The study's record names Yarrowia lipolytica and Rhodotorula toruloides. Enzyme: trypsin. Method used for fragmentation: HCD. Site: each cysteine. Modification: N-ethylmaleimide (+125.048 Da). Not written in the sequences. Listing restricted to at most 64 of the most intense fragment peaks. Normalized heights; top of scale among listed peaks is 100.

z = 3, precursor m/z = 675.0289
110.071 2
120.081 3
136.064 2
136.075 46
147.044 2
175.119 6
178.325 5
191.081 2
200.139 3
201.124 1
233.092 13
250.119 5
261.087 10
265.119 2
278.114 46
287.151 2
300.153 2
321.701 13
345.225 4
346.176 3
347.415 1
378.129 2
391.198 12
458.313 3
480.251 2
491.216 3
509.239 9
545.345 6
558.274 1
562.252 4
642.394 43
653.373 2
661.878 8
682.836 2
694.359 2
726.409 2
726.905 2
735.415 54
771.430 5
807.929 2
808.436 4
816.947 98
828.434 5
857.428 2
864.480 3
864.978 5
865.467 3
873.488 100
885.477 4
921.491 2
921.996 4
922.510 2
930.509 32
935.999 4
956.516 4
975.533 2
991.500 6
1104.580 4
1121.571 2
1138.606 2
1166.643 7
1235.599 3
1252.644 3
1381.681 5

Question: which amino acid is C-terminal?
The residue is arginine (R).

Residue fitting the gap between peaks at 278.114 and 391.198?
Observed difference: 113.084. Matching residue: leucine or isoleucine (L/I). Residue mass: 113.084.

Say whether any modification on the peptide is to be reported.
No, none.

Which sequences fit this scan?
YNLYFRPLANEPSLAVR
Confidence: 0.99

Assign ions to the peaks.
175.12 is y1, 345.23 is y3, 458.31 is y4, 545.35 is y5, 642.39 is y6, 321.70 is y6++, 771.43 is y7, 885.48 is y8, 956.52 is y9, 1166.64 is y11, 661.88 is y12++, 735.42 is y13++, 816.95 is y14++, 873.49 is y15++, 930.51 is y16++, 278.11 is b2, 391.20 is b3, 857.43 is b6, 1138.61 is b9, 1252.64 is b10, 1381.68 is b11, 653.37 is y12-NH3++, 726.41 is y13-H2O++, 726.91 is y13-NH3++, 808.44 is y14-NH3++, 864.48 is y15-H2O++, 864.98 is y15-NH3++, 922.00 is y16-NH3++, 261.09 is b2-NH3, 1121.57 is b9-NH3, 682.84 is b11-NH3++, 250.12 is a2, 201.12 is int SL, 120.08 is imm. F, 136.08 is imm. Y

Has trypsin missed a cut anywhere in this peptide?
Zero missed sites.